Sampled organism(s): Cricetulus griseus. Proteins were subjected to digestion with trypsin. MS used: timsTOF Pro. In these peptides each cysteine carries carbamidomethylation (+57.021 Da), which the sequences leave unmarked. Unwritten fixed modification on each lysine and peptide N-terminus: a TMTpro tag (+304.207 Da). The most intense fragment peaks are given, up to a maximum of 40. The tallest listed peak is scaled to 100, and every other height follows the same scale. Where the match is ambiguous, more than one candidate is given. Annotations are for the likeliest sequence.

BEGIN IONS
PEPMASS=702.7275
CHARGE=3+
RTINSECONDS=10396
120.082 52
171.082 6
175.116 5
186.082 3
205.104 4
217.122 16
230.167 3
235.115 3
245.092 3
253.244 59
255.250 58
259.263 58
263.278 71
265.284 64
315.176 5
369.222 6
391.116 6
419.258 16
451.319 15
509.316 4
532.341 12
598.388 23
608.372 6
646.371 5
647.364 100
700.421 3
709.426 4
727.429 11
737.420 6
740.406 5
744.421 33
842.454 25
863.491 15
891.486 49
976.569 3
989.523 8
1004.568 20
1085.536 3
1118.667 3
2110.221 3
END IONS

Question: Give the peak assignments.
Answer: y1 +K at 451.319, y2 +F at 598.388, y3 +E at 727.429, y4 +D at 842.454, y5 +F at 989.523, b1 +N at 419.258, b2 +L at 532.341, b3 +D at 647.364, b4 +P at 744.421, b5 +F at 891.486, b6 +L at 1004.568, y3-H2O at 709.426, a5 at 863.491, imm. F at 120.082

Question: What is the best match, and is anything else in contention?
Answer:
#1 NLDPFLLFDEFK	near certain, 99%

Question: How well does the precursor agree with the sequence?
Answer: Calculated m/z: 702.7304; error: -4.2 ppm.